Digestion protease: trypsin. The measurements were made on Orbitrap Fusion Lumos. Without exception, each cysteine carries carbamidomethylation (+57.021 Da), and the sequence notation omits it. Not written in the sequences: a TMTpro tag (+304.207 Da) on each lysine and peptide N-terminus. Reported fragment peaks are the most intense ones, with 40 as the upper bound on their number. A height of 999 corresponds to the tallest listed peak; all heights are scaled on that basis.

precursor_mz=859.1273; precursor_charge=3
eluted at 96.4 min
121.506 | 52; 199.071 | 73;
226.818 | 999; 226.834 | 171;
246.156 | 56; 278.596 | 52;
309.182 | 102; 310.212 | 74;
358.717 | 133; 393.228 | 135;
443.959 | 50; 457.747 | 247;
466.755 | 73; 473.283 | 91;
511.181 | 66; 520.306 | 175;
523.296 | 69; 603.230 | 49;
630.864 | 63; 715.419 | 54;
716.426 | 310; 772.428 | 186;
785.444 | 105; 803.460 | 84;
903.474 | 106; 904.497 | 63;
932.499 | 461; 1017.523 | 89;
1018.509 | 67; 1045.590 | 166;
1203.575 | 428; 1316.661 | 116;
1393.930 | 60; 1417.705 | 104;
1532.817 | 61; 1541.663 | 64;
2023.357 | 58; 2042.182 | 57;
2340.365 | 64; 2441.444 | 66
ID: NTPVSELITLGENMGLENLAR
Confidence: 99%
Mods: only the fixed ones
Calculated mass: 2574.3648 Da
Precursor error: -1.8 ppm
Intensity explained: 46%
Bonds covered: 14 of 20
Precursor neutral mass: 2574.360 Da
Ions assigned: b6 at 932.499, y11 at 1203.575, b4 at 716.426, y7 at 772.428, b2 at 520.306, b7 at 1045.590, y12 at 1316.661, y8 at 903.474, b5-H2O at 785.444, y13 at 1417.705, y4 at 473.283, y9 at 1017.523, b5 at 803.460, y2 at 246.156, y6 at 715.419